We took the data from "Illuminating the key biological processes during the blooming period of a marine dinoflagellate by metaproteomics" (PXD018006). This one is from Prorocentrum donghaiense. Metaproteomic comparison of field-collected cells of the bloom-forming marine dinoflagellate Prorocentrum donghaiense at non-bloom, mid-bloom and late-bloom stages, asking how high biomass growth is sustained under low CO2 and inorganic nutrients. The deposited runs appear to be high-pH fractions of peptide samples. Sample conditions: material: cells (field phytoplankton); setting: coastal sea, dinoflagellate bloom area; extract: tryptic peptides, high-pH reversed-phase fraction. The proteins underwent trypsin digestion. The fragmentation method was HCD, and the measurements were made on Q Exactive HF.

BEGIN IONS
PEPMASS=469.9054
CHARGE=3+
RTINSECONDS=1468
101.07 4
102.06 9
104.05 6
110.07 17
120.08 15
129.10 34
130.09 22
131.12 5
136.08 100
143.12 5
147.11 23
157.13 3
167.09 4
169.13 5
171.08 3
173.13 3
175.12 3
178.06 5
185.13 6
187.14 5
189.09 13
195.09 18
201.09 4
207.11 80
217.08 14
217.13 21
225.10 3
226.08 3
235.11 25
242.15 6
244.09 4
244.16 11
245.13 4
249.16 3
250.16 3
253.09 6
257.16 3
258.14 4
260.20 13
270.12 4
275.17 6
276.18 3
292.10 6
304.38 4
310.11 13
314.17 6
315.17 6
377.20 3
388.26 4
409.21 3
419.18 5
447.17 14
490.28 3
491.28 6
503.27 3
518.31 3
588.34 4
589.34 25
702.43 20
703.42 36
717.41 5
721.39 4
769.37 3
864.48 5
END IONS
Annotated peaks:
  147.11 y1 +K
  260.20 y2 +L
  717.41 y6
  864.48 y7 +F
  195.09 b2 +GH
  310.11 b3 +D
  447.17 b4 +H
  129.10 y1-H2O
  130.09 y1-NH3
  292.10 b3-H2O
  167.09 a2
  419.18 a4
  102.06 imm E
  110.07 imm H
  120.08 imm F
Proposed peptide: GHDHPFTLNELK, firm, 99%
Monoisotopic mass: 1406.6943 Da
Mass error: +0.1 ppm
Matched intensity: 29%
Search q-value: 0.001
From protein: Uncharacterized protein (PCOR1329_LOCUS11967, A0ABN9QKM5)
Neutral mass: 1406.694 Da